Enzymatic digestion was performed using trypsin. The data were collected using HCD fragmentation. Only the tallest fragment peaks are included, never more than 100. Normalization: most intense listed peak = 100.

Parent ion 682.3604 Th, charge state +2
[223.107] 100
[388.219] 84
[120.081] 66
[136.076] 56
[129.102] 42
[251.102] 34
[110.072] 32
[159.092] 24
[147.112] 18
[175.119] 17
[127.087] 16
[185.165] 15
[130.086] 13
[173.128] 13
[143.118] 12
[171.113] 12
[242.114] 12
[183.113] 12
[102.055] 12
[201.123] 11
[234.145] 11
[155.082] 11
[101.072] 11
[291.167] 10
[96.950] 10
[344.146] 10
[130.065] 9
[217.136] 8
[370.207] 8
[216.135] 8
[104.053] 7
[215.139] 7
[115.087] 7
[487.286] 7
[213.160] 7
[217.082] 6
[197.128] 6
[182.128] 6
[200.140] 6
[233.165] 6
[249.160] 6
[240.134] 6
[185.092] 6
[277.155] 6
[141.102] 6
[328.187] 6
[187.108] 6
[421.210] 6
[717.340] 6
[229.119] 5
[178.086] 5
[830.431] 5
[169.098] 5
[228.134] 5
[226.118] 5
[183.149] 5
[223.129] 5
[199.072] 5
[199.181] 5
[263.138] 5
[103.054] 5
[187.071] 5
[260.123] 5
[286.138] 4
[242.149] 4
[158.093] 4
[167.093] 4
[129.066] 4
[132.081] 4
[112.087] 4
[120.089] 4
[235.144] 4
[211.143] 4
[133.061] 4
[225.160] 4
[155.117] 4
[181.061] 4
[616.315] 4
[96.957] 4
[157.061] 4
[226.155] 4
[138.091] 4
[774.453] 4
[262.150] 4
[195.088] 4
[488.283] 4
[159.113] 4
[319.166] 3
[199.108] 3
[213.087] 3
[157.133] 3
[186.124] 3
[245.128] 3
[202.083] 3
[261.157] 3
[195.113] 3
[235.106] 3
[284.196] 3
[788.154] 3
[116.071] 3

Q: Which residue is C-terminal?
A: That is lysine (K).

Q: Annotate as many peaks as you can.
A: 147.112 = y1 | 234.145 = y2 | 291.167 = y3 | 388.219 = y4 | 487.286 = y5 | 717.340 = y7 | 830.431 = y8 | 251.102 = b2 | 421.210 = b4 | 129.102 = y1-H2O | 130.086 = y1-NH3 | 216.135 = y2-H2O | 370.207 = y4-H2O | 223.107 = a2 | 242.114 = int(PGS) | 284.196 = int(LGI) | 344.146 = int(IDD) | 136.076 = imm Y

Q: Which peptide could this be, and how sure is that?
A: SYLGIIDDVPGSK, very high, 99%

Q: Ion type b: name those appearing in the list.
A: b2 and b4.

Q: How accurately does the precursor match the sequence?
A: Calculated m/z: 682.3588; error: +2.3 ppm.

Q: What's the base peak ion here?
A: The identity of the m/z 223.107 peak is a2: the first 2 residues (SY), charge 1+, minus CO.

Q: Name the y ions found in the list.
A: y1, y2, y3, y4, y5, y7 and y8.